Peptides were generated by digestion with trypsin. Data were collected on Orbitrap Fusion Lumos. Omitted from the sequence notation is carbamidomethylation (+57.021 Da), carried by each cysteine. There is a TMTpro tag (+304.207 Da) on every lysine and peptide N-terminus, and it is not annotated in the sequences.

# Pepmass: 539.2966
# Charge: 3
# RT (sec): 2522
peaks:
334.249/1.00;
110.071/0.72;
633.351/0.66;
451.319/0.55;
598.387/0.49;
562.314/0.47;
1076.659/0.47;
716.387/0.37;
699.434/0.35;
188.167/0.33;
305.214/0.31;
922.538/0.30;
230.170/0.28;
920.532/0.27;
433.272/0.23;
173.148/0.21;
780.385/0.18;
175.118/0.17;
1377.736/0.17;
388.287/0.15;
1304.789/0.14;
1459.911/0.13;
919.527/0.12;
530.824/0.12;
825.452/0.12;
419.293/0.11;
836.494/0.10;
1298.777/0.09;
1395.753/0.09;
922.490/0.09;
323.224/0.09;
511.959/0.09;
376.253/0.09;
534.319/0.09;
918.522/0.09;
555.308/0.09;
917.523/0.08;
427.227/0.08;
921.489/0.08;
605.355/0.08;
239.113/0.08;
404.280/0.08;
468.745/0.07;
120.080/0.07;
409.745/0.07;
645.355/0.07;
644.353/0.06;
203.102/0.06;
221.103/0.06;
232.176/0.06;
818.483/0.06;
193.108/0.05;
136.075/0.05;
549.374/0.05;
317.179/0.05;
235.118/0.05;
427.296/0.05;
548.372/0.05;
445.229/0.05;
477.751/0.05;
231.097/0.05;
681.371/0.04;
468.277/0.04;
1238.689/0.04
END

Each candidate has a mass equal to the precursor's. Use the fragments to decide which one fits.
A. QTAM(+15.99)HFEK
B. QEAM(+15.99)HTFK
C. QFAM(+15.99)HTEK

The answer is B.

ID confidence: 99%
Ions assigned: imm(H) 110.071 | imm(F) 120.080 | whole tag 305.214 | y4-H2O²⁺ 409.745 | b1 433.272 | y1 451.319 | a2 534.319 | b2 562.314 | y2 598.387 | a3 605.355 | b3 633.351 | y3 699.434 | b4-CH4SO 716.387 | b4 780.385 | y4-H2O 818.483 | y4 836.494 | y5-CH4SO 919.527